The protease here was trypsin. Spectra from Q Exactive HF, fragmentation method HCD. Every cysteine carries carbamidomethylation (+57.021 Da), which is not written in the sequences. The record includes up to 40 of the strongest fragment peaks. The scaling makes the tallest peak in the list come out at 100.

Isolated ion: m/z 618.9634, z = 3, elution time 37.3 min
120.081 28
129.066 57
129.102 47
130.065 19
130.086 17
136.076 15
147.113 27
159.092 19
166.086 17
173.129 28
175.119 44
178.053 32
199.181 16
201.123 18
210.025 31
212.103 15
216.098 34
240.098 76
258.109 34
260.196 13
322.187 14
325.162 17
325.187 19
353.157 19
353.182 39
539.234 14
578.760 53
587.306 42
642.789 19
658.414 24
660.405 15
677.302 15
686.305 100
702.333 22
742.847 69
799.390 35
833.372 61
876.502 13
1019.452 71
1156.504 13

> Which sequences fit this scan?
EQLLSGAHWMDQHFR (confidence 99%)

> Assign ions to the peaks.
y1 +R 175.119
y2 +F 322.187
y4 +QH 587.306
y5 +D 702.333
y6 +M 833.372
y7 +W 1019.452
y8 +H 1156.504
y8++ 578.760
y10++ +GA 642.789
y11++ +S 686.305
y12++ +L 742.847
y13++ +L 799.390
b2 +EQ 258.109
y11-H2O++ 677.302
b2-H2O 240.098
b3-H2O 353.182
int(GA) 129.066
int(LS-CO) 173.129
int(LS) 201.123
int(SGA) 216.098
int(SGAH) 353.157
immonium F 120.081
immonium W 159.092

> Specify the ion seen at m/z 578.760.
m/z 578.760, ion y8++, the last 8 residues (HWMDQHFR), charge 2+.

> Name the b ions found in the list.
b2.

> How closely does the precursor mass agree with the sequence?
Against the calculated m/z of 618.9617, the error is +2.8 ppm.